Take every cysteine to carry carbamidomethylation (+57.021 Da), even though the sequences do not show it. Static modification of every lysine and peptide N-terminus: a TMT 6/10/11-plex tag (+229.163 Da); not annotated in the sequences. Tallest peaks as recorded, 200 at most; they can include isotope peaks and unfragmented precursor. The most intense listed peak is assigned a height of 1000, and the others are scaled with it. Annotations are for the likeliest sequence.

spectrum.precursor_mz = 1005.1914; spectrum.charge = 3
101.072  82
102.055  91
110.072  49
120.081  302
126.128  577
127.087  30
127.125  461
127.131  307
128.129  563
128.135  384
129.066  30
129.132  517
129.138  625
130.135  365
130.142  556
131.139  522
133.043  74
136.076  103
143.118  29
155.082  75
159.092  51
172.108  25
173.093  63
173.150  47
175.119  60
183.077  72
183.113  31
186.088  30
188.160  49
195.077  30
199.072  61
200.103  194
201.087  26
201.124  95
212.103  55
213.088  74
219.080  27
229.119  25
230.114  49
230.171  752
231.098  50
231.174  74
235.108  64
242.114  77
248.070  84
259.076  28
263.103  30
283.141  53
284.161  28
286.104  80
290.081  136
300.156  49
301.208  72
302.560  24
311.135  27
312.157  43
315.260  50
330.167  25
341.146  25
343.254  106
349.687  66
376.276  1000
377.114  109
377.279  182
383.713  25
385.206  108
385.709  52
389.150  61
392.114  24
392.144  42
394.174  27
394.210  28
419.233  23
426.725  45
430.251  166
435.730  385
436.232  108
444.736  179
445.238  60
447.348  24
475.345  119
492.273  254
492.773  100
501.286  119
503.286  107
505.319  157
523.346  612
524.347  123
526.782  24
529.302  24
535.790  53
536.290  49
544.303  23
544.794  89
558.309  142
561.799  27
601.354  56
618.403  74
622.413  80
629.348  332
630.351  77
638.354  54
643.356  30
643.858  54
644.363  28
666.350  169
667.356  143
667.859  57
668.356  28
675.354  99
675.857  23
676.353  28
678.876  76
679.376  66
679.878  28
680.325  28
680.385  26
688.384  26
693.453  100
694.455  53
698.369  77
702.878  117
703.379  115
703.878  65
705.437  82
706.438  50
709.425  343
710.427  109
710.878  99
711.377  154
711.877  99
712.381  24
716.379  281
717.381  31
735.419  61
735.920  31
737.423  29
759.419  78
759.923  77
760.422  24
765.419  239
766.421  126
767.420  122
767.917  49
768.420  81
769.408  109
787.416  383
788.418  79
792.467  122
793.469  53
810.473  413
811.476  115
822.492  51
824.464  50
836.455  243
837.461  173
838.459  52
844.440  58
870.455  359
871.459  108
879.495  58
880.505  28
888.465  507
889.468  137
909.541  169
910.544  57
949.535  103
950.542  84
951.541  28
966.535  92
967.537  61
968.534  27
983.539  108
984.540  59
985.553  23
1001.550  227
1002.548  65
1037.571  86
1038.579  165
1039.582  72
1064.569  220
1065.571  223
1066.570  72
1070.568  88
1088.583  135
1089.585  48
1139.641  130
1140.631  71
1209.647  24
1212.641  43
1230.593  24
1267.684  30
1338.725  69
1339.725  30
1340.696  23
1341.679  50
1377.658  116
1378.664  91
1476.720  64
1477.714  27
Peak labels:
  376.276 y1
  523.346 y2
  709.425 y3
  810.473 y4
  909.541 y5
  1038.579 y6
  1139.641 y7
  1267.684 y8
  1338.725 y9
  301.208 b1
  430.251 b2
  501.286 b3
  558.309 b4
  629.348 b5
  716.379 b6
  787.416 b7
  888.465 b8
  1001.550 b9
  1088.583 b10
  1377.658 b12
  1476.720 b13
  792.467 y4-H2O
  698.369 b6-H2O
  870.455 b8-H2O
  983.539 b9-H2O
  1070.568 b10-H2O
  1230.593 b11-H2O
  601.354 a5
  688.384 a6
  759.419 a7
  129.066 internal AG
  155.082 internal AT-H2O
  172.108 internal AQ-CO
  173.093 internal AT
  183.077 internal EA-H2O
  183.113 internal LS-H2O
  200.103 internal AQ
  201.087 internal EA
  201.124 internal LS
  212.103 internal QT-H2O
  213.088 internal TE-H2O
  229.119 internal EV
  230.114 internal QT
  231.098 internal TE
  248.070 internal SC
  290.081 internal CE
  300.156 internal EVA
  312.157 internal TEV-H2O
  330.167 internal TEV
  377.114 internal SCE
  389.150 internal CEV
  101.072 immonium Q
  102.055 immonium E
  120.081 immonium F
  133.043 immonium C(cam)
  159.092 immonium W
  230.171 intact tag
  126.128 reporter
  127.125 reporter
  127.131 reporter
  128.129 reporter
  128.135 reporter
  129.132 reporter
  129.138 reporter
  130.135 reporter
  130.142 reporter
  131.139 reporter
  231.174 intact tag iso1
  377.279 y1 iso1
  524.347 y2 iso1
  630.351 b5 iso1
  710.427 y3 iso1
  717.381 b6 iso1
  760.422 a7 iso1
  788.418 b7 iso1
  793.469 y4-H2O iso1
  811.476 y4 iso1
  871.459 b8-H2O iso1
  889.468 b8 iso1
  910.544 y5 iso1
  984.540 b9-H2O iso1
  985.553 b9-H2O iso2
  1002.548 b9 iso1
  1039.582 y6 iso1
  1089.585 b10 iso1
  1339.725 y9 iso1
  1378.664 b12 iso1
  1477.714 b13 iso1
Likeliest peptide: AEAGASATLSCEVAQAQTEVTWFK [99%]
PTMs: only the fixed ones; Molecular formula: C126[13C]8H211N31[15N]2O43S; Calculated mass: 3012.5268 Da; Precursor mass error: +8.5 ppm; Backbone bonds with an ion: 21 of 23; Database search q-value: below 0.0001; From protein: Obscurin (Obscn, A2AAJ9); Organism: Mus musculus; Order not shown by the fragments: C11-E12, A14-Q15

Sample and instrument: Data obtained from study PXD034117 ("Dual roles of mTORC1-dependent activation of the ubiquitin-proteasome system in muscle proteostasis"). The sample was sourced from Mus musculus. Experimental condition: material: skeletal muscle. The digest was prepared with trypsin. Which instrument? Q Exactive HF.